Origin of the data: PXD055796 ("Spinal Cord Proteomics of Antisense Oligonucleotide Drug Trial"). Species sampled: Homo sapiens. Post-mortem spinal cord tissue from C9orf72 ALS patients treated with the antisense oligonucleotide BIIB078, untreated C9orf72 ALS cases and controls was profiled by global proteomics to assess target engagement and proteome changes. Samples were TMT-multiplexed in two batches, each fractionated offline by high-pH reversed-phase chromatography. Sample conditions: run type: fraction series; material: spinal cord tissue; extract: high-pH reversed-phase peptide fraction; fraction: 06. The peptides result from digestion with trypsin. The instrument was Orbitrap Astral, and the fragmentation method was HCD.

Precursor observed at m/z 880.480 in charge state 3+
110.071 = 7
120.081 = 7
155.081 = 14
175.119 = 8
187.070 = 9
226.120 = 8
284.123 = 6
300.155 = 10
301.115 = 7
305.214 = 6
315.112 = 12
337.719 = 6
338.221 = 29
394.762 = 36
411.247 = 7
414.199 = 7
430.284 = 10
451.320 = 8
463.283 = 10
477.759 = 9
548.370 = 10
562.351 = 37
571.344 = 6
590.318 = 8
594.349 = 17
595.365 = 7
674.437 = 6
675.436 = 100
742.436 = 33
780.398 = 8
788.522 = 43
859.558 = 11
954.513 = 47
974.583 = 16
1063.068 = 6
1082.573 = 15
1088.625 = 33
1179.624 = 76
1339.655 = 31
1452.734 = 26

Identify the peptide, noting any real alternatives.
[TMTpro]-GTVLLADNVIC[Carbamidomethyl]PGAPDFLAHVR (0.99)

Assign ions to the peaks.
b4+ at 675.436 | y11+ at 1179.624 | y8+ at 954.513 | b5+ at 788.522 | b3+ at 562.351 | b8+ at 1088.625 | y6+ at 742.436 | y12+ at 1339.655 | y13+ at 1452.734 | b7+ at 974.583 | y10+ at 1082.573 | int(PG) at 155.081 | int(C[Carbamidomethyl]PG) at 315.112 | b6+ at 859.558 | b2+ at 463.283 | int(LAD) at 300.155 | y8++ at 477.759 | int(AD) at 187.070 | y11++ at 590.318 | int(PGA) at 226.120 | y1+ at 175.119 | y3+ at 411.247 | Imm-H at 110.071 | int(ADN) at 301.115 | Imm-F at 120.081 | int(LADN) at 414.199 | y5+ at 595.365 | whole tag at 305.214 | int(APD) at 284.123